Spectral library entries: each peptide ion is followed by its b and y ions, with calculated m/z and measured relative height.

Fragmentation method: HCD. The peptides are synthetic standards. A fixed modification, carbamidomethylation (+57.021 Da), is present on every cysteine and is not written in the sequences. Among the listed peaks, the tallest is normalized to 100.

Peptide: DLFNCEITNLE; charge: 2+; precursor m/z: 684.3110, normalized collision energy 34
148.06; 100 y1 | 229.12; 50 b2 | 261.14; 83 y2 | 375.19; 6 y3 | 376.19; 17 b3 | 476.24; 10 y4 | 490.23; 16 b4 | 650.26; 16 b5
779.30; 28 b6 | 892.39; 13 b7 | 992.44; 5 y8 | 993.43; 5 b8 | 1220.56; 3 b10

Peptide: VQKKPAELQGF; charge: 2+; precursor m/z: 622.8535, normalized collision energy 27
166.09; 39 y1 | 223.11; 36 y2 | 228.13; 100 b2 | 351.17; 29 y3 | 356.23; 10 b3 | 391.23; 3 b7++ | 445.24; 7 y8++ | 447.77; 11 b8++
464.25; 13 y4 | 484.32; 23 b4 | 509.29; 11 y9++ | 511.80; 74 b9++ | 540.31; 36 b10++ | 573.32; 22 y10++ | 652.41; 10 b6 | 664.33; 3 y6
761.38; 49 y7 | 781.46; 32 b7 | 889.48; 44 y8 | 894.54; 58 b8 | 1017.57; 93 y9 | 1022.60; 25 b9 | 1079.62; 7 b10 | 1145.63; 3 y10

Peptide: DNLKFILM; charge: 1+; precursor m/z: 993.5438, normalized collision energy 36
230.08; 100 b2 | 263.14; 4 y2 | 343.16; 34 b3 | 471.26; 10 b4 | 618.32; 35 b5 | 651.39; 3 y5 | 731.41; 11 b6 | 844.49; 2 b7

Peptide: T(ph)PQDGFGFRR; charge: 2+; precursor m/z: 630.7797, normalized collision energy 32
175.12; 12 y1 | 370.20; 41 y6++ | 427.72; 11 y7++ | 491.75; 10 y8++ | 535.31; 2 y4 | 540.27; 100 y9++ | 739.40; 20 y6 | 854.43; 8 y7

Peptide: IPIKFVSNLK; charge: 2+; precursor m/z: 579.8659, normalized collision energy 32
147.11; 7 y1 | 211.14; 24 b2 | 260.20; 3 y2 | 324.23; 4 b3 | 374.24; 2 y3 | 418.26; 9 y7++ | 452.32; 3 b4 | 461.27; 7 y4
474.80; 5 y8++ | 523.32; 100 y9++ | 560.34; 8 y5 | 599.39; 2 b5 | 698.46; 2 b6 | 707.41; 26 y6 | 785.49; 1 b7 | 835.50; 27 y7
899.53; 5 b8 | 948.59; 14 y8 | 1012.62; 2 b9 | 1045.64; 7 y9

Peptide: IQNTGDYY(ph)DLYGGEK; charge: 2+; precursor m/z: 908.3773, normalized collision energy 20
147.11; 4 y1 | 242.15; 86 b2 | 333.18; 4 y3 | 356.19; 30 b3 | 390.20; 46 y4 | 457.24; 30 b4 | 553.26; 32 y5 | 629.29; 7 b6
666.35; 16 y6 | 781.37; 14 y7 | 787.81; 100 y13++ | 851.84; 44 y14++ | 1187.47; 21 y9 | 1263.49; 6 b10 | 1302.49; 17 y10 | 1359.51; 72 y11
1426.56; 13 b11 | 1460.56; 39 y12 | 1574.60; 84 y13

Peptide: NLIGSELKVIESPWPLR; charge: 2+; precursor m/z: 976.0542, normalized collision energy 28
228.13; 75 b2 | 341.22; 50 b3 | 668.39; 25 y5 | 755.42; 100 y6 | 805.95; 50 y14++ | 862.49; 100 y15++ | 884.46; 50 y7 | 954.56; 75 b9
997.55; 100 y8 | 1096.61; 100 y9 | 1196.69; 50 b11 | 1224.71; 50 y10 | 1337.79; 25 y11 | 1610.89; 25 y14

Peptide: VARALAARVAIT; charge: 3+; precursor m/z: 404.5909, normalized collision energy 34
120.07; 61 y1 | 171.11; 3 b2 | 233.15; 2 y2 | 327.21; 7 b3 | 398.25; 5 b4 | 405.26; 75 b8++ | 454.79; 34 b9++ | 490.31; 100 b10++
511.34; 6 b5 | 521.33; 1 y10++ | 546.85; 11 b11++ | 556.85; 8 y11++ | 582.37; 6 b6 | 630.39; 3 y6 | 653.41; 6 b7 | 701.43; 4 y7
979.62; 4 b10

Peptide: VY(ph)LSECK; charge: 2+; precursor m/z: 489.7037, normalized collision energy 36
147.11; 17 y1 | 307.14; 100 y2 | 343.11; 79 b2 | 436.19; 15 y3 | 456.19; 15 b3 | 523.22; 51 y4 | 543.22; 6 b4 | 636.30; 43 y5
879.33; 41 y6

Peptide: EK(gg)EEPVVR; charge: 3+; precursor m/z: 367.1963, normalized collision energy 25
175.12; 23 y1 | 235.66; 61 y4++ | 274.19; 74 y2 | 372.19; 8 b2 | 373.26; 43 y3 | 470.31; 100 y4 | 501.23; 14 b3 | 599.35; 5 y5
630.27; 12 b4 | 727.33; 4 b5 | 728.39; 2 y6

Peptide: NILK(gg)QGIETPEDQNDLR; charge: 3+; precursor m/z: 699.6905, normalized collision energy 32
175.12; 11 y1 | 228.13; 27 b2 | 288.20; 20 y2 | 341.22; 8 b3 | 403.23; 2 y3 | 493.73; 49 y8++ | 517.27; 11 y4 | 544.25; 7 y9++
583.36; 3 b4 | 645.33; 25 y5 | 760.36; 33 y6 | 768.44; 3 b6 | 878.93; 3 y14++ | 889.40; 23 y7 | 935.47; 3 y15++ | 986.45; 100 y8
1010.56; 3 b8 | 1087.50; 22 y9 | 1216.54; 18 y10 | 1329.63; 3 y11 | 1386.65; 14 y12 | 1514.71; 5 y13